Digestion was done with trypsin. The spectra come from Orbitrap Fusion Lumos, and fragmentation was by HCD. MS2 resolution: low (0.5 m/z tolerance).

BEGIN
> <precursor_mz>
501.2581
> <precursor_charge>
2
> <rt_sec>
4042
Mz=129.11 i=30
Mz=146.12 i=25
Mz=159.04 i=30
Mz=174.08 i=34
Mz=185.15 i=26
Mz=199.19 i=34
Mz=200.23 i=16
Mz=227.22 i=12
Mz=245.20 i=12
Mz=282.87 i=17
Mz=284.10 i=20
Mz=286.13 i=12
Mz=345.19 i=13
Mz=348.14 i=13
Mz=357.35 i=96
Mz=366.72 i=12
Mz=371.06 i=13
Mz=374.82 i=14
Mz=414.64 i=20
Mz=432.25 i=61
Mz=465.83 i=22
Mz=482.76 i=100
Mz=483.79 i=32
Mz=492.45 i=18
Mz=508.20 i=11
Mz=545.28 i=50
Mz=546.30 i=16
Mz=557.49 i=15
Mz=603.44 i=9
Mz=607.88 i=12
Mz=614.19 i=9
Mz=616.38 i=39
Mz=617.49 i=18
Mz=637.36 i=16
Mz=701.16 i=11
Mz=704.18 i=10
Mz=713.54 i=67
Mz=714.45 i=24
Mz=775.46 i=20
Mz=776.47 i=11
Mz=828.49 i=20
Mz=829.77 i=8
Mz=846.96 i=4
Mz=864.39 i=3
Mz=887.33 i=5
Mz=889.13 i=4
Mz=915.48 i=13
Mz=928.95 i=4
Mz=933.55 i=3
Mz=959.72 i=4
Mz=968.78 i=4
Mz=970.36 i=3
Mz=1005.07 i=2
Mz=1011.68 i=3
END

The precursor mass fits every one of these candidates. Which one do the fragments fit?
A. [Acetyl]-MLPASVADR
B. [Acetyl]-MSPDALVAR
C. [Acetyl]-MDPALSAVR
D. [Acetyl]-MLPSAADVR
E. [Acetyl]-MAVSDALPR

The answer is C, [Acetyl]-MDPALSAVR. Matched b and y ion counts: 3 for A, 5 for B, 9 for C, 3 for D and 7 for E.

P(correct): 0.99
Annotation: 345.19 = y3; 432.25 = y4; 545.28 = y5; 616.38 = y6; 713.54 = y7; 357.35 = y7^2; 828.49 = y8; 174.08 = b1; 146.12 = a1; 492.45 = prec-18^2; 546.30 = y5 M+1; 617.49 = y6 M+1; 714.45 = y7 M+1